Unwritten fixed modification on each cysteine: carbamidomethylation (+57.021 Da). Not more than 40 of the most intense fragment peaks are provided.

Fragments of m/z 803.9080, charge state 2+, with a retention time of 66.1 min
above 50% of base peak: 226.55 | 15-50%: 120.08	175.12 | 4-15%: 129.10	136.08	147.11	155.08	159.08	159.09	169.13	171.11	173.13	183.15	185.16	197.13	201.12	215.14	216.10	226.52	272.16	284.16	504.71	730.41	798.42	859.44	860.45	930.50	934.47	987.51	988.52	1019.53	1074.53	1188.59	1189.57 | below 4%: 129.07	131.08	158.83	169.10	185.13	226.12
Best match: SALFNSGAEAVENAVK [near certain]
Modified residues: none
Chemical formula: C69H111N19O25
Precursor error: +1.0 ppm
Backbone bonds with an ion: 9 of 15
Labelled peaks:
imm F: 120.08
y1-H2O: 129.10
b3: 272.16
y12: 1188.59
y11: 1074.53
y1: 147.11
y10+i: 988.52
y7: 730.41
y10: 987.51
b2: 159.08
y9: 930.50
internal SGA: 216.10
y8: 859.44
a2: 131.08

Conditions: Proteins were proteolysed with trypsin. Tandem mass spectra were obtained on Orbitrap Exploris 480 by means of HCD fragmentation.